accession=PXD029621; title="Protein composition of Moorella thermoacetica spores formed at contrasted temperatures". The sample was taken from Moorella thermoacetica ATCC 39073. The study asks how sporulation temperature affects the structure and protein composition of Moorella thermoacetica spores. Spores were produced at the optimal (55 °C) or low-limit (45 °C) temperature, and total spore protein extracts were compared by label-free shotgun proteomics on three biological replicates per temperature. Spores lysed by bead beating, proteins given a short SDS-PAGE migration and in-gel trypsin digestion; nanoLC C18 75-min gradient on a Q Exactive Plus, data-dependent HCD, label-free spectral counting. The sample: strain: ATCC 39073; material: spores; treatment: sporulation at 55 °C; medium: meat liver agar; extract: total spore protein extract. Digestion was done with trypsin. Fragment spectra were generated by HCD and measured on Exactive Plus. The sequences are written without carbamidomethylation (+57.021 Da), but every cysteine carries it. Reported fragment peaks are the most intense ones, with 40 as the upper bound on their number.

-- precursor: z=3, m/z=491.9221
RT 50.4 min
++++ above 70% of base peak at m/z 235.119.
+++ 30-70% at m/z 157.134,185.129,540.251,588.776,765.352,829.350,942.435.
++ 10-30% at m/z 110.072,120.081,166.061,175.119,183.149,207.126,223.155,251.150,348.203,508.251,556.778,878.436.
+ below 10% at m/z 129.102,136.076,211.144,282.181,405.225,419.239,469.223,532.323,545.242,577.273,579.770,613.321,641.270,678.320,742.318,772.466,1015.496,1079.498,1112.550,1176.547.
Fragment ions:
mz,ion
110.072,immonium H
120.081,immonium F
157.134,a2
175.119,y1
183.149,internal IP-CO
185.129,b2
207.126,internal PH-CO
211.144,internal IP
223.155,internal HI-CO
235.119,internal PH
251.150,internal HI
282.181,internal AIP
348.203,internal IPH
405.225,y3-CH4SO
419.239,internal AIPH
469.223,y3
508.251,y9-CH4SO 2+
532.323,b5
540.251,y9 2+
556.778,y10-CH4SO 2+
577.273,y5-CH4SO
579.770,y10-H2O 2+
588.776,y10 2+
641.270,y5
678.320,y6-CH4SO
742.318,y6
765.352,y7-CH4SO
829.350,y7
878.436,y8-CH4SO
942.435,y8
1015.496,y9-CH4SO
1079.498,y9
1112.550,y10-CH4SO
1176.547,y10
Call: LAIPHISTGDM[+15.9949]FR, 0.99
Molecular formula: C65H104N18O19S | Calculated monoisotopic mass: 1472.7446 Da | Error: -0.1 ppm | Intensity explained: 92% | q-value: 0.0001